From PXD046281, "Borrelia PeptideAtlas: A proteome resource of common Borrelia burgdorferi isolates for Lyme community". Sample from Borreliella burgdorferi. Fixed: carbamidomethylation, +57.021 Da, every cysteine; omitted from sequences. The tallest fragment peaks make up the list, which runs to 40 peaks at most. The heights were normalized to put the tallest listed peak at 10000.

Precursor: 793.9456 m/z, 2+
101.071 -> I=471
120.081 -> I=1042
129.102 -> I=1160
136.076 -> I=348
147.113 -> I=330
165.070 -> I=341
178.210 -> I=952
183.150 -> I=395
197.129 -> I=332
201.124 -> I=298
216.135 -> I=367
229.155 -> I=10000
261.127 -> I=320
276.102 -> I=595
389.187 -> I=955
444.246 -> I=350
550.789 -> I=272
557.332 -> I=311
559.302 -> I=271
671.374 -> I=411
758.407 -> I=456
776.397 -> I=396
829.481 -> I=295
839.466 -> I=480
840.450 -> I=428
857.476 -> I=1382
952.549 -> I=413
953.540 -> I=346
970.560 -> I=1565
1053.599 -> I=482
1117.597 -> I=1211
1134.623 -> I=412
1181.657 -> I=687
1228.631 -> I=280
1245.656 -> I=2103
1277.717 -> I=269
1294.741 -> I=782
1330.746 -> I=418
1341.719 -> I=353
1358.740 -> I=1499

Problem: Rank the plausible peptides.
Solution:
- SKLDLNSVLM[Oxidation]QIPI (98%)

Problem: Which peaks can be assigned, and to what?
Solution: 229.155 y2, 1245.656 b11, 970.560 b9, 1358.740 b12, 857.476 b8, 1117.597 b10, 389.187 internal LM[Oxidation]Q, 1294.741 b12-CH4SO, 1181.657 b11-CH4SO, 276.102 internal M[Oxidation]Q, 1053.599 b10-CH4SO, 839.466 b8-H2O, 101.071 immonium Q, 758.407 b7, 840.450 b8-NH3, 1330.746 a12, 952.549 b9-H2O, 671.374 b6, 216.135 b2, 1341.719 b12-NH3, 444.246 b4, 953.540 b9-NH3, 261.127 internal LM[Oxidation], 557.332 b5, 829.481 y7, 1228.631 b11-NH3, 550.789 b10-NH3++, 559.302 b10++

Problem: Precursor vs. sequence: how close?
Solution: Theoretical m/z 793.9447; mass error +1.1 ppm.

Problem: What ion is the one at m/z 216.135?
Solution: That's b2 at m/z 216.135, in other words the first 2 residues (SK), charge 1+.

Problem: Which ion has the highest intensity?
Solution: The annotation at m/z 229.155 is y2, which stands for the last 2 residues (PI), charge 1+.

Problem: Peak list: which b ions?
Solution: b2, b4, b5, b6, b7, b8, b9, b10, b11 and b12.